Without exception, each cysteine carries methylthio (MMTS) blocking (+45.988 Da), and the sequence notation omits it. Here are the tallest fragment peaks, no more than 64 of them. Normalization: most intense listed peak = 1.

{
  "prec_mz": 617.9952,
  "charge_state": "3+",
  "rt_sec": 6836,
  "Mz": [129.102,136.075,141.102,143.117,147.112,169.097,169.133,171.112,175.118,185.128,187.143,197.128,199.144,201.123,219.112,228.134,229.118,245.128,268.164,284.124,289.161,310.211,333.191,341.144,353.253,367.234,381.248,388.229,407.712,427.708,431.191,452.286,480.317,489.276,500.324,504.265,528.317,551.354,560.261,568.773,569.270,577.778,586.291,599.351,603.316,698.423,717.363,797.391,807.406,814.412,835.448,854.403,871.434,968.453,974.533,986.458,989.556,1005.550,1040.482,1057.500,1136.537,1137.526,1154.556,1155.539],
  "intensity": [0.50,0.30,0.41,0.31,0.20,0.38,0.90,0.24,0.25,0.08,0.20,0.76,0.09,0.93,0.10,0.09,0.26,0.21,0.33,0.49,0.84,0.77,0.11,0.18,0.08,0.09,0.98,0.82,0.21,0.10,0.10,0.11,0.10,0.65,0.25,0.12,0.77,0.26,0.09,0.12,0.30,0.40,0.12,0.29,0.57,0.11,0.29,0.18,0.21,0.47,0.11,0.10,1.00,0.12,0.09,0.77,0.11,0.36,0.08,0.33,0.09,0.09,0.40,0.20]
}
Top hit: VAPVLAFPADGPNNTVGGR, 99%
PTMs: none; Formula: C82H130N24O25; Intensity explained: 82%; Backbone bonds with an ion: 16 of 18; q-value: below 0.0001; Protein: Uncharacterized protein YHR097C (YHR097C, P38809); Location: 165-183; Taxon: Saccharomyces cerevisiae; Measured neutral mass: 1850.964 Da; Order not fixed by the main ion series: V1-A2
Peak labels: 871.434 y9 | 381.248 int(APVL) | 201.123 int(TV) | 169.133 int(PV-CO) | 289.161 y3 | 388.229 y4 | 986.458 y10 | 528.317 int(PVLAF) | 310.211 int(PVL) | 197.128 int(PV) | 489.276 y5 | 603.316 y6 | 284.124 int(PAD) | 814.412 y8 | 141.102 int(AP-CO) | 577.778 y12++ | 1154.556 y12 | 169.097 int(AP) | 268.164 b3 | 1057.500 y11 | 143.117 a2 | 569.270 y12-NH3++ | 717.363 y7 | 551.354 b6 | 175.118 y1 | 171.112 b2 | 245.128 int(FP) | 407.712 y8++ | 797.391 y8-NH3 | 341.144 int(PADG) | 568.773 y12-H2O++ | 968.453 y10-H2O | 586.291 y6-NH3 | 698.423 b7 | 480.317 b5 | 854.403 y9-NH3 | 427.708 y9-NH3++ | 219.112 int(AF) | 431.191 int(FPAD) | 1137.526 y12-NH3 | 1136.537 y12-H2O | 367.234 b4 | 185.128 int(LA) | 1040.482 y11-NH3

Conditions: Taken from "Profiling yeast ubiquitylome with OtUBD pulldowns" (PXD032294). This one is from Saccharomyces cerevisiae. Sample details: material: whole cell lysate, affinity pulldown eluate; medium: YPD; time: mid-exponential phase. Proteins were digested with trypsin. Which instrument? Q Exactive.